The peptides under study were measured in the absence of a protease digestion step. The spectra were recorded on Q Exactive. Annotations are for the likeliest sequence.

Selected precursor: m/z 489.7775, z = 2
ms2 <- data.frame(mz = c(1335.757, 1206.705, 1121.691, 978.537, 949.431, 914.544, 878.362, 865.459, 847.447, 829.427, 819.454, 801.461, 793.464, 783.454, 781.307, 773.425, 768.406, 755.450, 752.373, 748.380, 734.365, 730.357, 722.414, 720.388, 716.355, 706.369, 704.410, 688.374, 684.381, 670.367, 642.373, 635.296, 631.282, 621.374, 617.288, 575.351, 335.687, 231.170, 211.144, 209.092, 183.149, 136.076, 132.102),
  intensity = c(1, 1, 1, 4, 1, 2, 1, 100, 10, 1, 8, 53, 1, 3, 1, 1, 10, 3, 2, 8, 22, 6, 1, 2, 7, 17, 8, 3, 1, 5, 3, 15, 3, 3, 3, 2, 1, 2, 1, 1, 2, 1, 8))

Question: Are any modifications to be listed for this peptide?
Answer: Yes. Modification(s): oxidation on M3.

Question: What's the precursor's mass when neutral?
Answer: 977.540 Da, from (m/z − 1.00728) × 2.

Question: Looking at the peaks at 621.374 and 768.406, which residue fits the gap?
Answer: Spacing 147.032 -> methionine (M) with oxidation, residue mass 147.035.

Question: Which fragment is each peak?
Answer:
y1	132.10
y2	231.17
y5	621.37
y6	768.41
y7	865.46
b2	211.14
b6	748.38
b7	847.45
y6-CH4SO	704.41
y7-CH4SO	801.46
b6-CH4SO	684.38
b7-CH4SO	783.45
a2	183.15
a6	720.39
a7	819.45
prec	978.54
int PM[Oxidation]RFS	635.30
int PM[Oxidation]RFSV	734.37

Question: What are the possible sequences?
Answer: IPM[Oxidation]RFSVL (confidence 0.99)

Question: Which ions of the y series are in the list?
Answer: y1, y2, y5, y6 and y7.

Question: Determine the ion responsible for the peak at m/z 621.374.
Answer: The signal at m/z 621.374 corresponds to y5, namely the last 5 residues (RFSVL), charge 1+.